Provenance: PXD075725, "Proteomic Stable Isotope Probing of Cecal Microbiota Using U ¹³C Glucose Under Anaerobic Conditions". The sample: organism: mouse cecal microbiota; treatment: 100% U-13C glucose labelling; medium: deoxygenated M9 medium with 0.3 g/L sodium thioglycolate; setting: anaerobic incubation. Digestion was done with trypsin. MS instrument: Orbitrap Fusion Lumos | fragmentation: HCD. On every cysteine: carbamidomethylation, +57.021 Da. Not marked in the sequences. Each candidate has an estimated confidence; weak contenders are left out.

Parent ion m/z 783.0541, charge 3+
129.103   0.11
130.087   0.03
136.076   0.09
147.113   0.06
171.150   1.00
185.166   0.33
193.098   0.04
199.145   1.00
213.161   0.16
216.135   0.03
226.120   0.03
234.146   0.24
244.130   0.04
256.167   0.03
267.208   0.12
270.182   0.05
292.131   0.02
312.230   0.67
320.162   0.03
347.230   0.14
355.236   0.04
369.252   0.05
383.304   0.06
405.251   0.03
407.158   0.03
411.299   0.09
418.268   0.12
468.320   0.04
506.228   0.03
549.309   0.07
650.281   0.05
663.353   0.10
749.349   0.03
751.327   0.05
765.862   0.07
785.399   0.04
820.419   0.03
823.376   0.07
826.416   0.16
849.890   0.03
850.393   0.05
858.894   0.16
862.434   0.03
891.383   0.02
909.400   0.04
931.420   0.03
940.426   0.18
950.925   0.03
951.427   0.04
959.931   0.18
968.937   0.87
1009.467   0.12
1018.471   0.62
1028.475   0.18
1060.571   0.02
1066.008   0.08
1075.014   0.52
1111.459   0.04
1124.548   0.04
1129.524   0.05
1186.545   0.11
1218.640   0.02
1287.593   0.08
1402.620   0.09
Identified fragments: 147.113 = y1; 234.146 = y2; 347.230 = y3; 418.268 = y4; 549.309 = y5; 663.353 = y6; 826.416 = y7; 1028.475 = y9; 1129.524 = y10; 1186.545 = y11; 1287.593 = y12; 1402.620 = y13; 765.862 = y14²⁺; 823.376 = y15²⁺; 858.894 = y16²⁺; 940.426 = y17²⁺; 968.937 = y18²⁺; 1018.471 = y19²⁺; 1075.014 = y20²⁺; 1124.548 = y21²⁺; 199.145 = b2; 312.230 = b3; 411.299 = b4; 468.320 = b5; 1060.571 = b10; 1218.640 = b12; 129.103 = y1-H2O; 130.087 = y1-NH3; 216.135 = y2-H2O; 506.228 = y9-NH3²⁺; 849.890 = y16-H2O²⁺; 931.420 = y17-H2O²⁺; 959.931 = y18-H2O²⁺; 1009.467 = y19-H2O²⁺; 1066.008 = y20-H2O²⁺; 171.150 = a2; 383.304 = a4; 185.166 = int. VI-CO; 213.161 = int. VI; 244.130 = int. DK; 270.182 = int. IVG; 292.131 = int. GYA; 320.162 = int. VGY; 369.252 = int. VIVG; 407.158 = int. GYAD; 136.076 = immonium Y; 850.393 = y16-H2O²⁺ isotope
Proposed sequence: VVIVGYADKDTGTSDYNMALSK - firm
PTMs: none
Intensity explained: 93%
Backbone bonds with an ion: 20 of 21
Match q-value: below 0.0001
Order not fixed by the main ion series: S14-D15